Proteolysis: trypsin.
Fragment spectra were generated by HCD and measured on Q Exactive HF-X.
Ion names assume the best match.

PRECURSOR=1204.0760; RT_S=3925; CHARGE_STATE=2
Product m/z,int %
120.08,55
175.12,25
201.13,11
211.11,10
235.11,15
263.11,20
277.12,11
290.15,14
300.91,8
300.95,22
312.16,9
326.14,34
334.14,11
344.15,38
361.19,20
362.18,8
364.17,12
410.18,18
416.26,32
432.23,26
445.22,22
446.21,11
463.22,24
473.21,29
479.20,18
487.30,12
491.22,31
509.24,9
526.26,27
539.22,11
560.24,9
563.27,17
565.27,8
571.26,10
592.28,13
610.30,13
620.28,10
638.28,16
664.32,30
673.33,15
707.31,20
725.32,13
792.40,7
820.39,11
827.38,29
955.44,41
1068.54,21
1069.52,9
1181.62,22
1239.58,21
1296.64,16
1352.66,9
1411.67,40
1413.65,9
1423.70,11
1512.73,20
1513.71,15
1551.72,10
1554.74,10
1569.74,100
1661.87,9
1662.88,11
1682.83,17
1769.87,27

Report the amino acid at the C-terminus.
Arginine [R].

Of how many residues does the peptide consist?
Residues: 21.

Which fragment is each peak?
y14 1569.74; imm F 120.08; y8 955.44; y12 1411.67; b3 344.15; b3-H2O 326.14; b4 491.22; y6 664.32; b4-H2O 473.21; y7 827.38; y16 1769.87; y4 432.23; y1 175.12; a4 463.22; y10 1181.62; y9 1068.54; y13 1512.73; y3 361.19; internal-DF 263.11; b6-H2O 707.31; internal-DFF 410.18; y5 563.27; y15 1682.83; b5 638.28; y11 1296.64; internal-FS 235.11; y2 290.15; b6 725.32; a2 201.13; b7-H2O 820.39; b5-H2O 620.28; b2-H2O 211.11; y14-H2O 1551.72

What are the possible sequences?
1) EVDFFSIGTN[Deamidated]DLIQYTMAADR: firm, 99%